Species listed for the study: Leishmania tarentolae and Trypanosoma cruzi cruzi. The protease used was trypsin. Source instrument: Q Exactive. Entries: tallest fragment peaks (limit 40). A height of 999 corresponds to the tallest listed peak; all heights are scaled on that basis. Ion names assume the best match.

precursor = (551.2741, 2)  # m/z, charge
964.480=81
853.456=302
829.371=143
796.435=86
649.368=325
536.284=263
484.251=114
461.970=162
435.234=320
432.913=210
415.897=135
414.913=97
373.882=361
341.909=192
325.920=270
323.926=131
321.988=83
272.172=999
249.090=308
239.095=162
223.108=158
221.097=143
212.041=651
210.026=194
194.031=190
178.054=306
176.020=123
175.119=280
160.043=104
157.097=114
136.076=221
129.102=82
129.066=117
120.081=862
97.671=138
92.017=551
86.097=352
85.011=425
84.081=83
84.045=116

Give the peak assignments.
{"y1+": 175.119, "y3+": 435.234, "y4+": 536.284, "y5+": 649.368, "y6+": 796.435, "y7+": 853.456, "b2+": 249.090, "a2+": 221.097, "immonium L/I": 86.097, "immonium F": 120.081, "immonium Y": 136.076}

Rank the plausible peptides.
M(+15.99)TGFLTPYR 0.99

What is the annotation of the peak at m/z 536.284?
The peak at m/z 536.284 is assigned to y4+, which represents the last 4 residues (TPYR), charge 1+.

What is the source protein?
Uncharacterized protein (LtaPh_3535400, A0A640KU25, Leishmania tarentolae), residues 28 to 36 (other genes whose proteins hold it: 4).